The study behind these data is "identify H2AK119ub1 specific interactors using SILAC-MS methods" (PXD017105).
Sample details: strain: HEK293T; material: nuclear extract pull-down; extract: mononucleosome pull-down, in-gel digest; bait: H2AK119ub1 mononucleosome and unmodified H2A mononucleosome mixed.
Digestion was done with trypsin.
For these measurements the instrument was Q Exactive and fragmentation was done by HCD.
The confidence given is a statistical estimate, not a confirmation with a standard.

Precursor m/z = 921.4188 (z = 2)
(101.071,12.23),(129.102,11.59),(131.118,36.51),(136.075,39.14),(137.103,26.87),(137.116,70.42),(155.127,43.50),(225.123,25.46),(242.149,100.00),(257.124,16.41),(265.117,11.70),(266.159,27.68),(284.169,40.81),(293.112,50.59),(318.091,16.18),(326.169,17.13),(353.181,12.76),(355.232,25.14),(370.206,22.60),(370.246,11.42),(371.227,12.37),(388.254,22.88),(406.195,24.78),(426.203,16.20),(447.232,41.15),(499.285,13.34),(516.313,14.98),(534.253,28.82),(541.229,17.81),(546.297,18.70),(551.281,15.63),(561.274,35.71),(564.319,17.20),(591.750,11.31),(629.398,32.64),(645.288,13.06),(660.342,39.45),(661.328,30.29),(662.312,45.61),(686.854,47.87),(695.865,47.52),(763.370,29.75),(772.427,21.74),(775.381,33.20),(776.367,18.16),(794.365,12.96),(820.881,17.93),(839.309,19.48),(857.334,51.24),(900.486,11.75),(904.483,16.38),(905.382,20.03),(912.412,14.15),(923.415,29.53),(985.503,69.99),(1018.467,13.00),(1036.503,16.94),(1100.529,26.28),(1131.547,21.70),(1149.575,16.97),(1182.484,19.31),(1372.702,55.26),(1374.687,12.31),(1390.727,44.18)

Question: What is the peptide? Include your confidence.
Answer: GGSDDSSK[Label:13C(6)15N(2)]DPIDVNYEK[Label:13C(6)15N(2)], 0.99

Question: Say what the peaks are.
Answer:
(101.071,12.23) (unknown),(129.102,11.59) (unknown),(131.118,36.51) (unknown),(136.075,39.14) (imm Y),(137.103,26.87) (unknown),(137.116,70.42) (y1-H2O),(155.127,43.50) (y1),(225.123,25.46) (unknown),(242.149,100.00) (unknown),(257.124,16.41) (unknown),(265.117,11.70) (unknown),(266.159,27.68) (y2-H2O),(284.169,40.81) (y2),(293.112,50.59) (unknown),(318.091,16.18) (int(SDD)),(326.169,17.13) (int(DPI)),(353.181,12.76) (unknown),(355.232,25.14) (unknown),(370.206,22.60) (unknown),(370.246,11.42) (unknown),(371.227,12.37) (unknown),(388.254,22.88) (unknown),(406.195,24.78) (unknown),(426.203,16.20) (int(DSSK[Label:13C(6)15N(2)])),(447.232,41.15) (y3),(499.285,13.34) (unknown),(516.313,14.98) (unknown),(534.253,28.82) (unknown),(541.229,17.81) (unknown),(546.297,18.70) (unknown),(551.281,15.63) (unknown),(561.274,35.71) (y4),(564.319,17.20) (unknown),(591.750,11.31) (b12 2+),(629.398,32.64) (unknown),(645.288,13.06) (unknown),(660.342,39.45) (y5),(661.328,30.29) (unknown),(662.312,45.61) (unknown),(686.854,47.87) (unknown),(695.865,47.52) (unknown),(763.370,29.75) (y13 2+),(772.427,21.74) (unknown),(775.381,33.20) (unknown),(776.367,18.16) (unknown),(794.365,12.96) (unknown),(820.881,17.93) (y14 2+),(839.309,19.48) (unknown),(857.334,51.24) (b9),(900.486,11.75) (unknown),(904.483,16.38) (unknown),(905.382,20.03) (unknown),(912.412,14.15) (parent-H2O 2+),(923.415,29.53) (unknown),(985.503,69.99) (y8),(1018.467,13.00) (unknown),(1036.503,16.94) (unknown),(1100.529,26.28) (y9),(1131.547,21.70) (unknown),(1149.575,16.97) (unknown),(1182.484,19.31) (b12),(1372.702,55.26) (unknown),(1374.687,12.31) (unknown),(1390.727,44.18) (unknown)

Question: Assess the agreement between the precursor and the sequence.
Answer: The expected m/z is 921.4222, making the error -3.6 ppm.

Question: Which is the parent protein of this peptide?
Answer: Poly [ADP-ribose] polymerase 1 (PARP1, P09874), residues 780 to 796.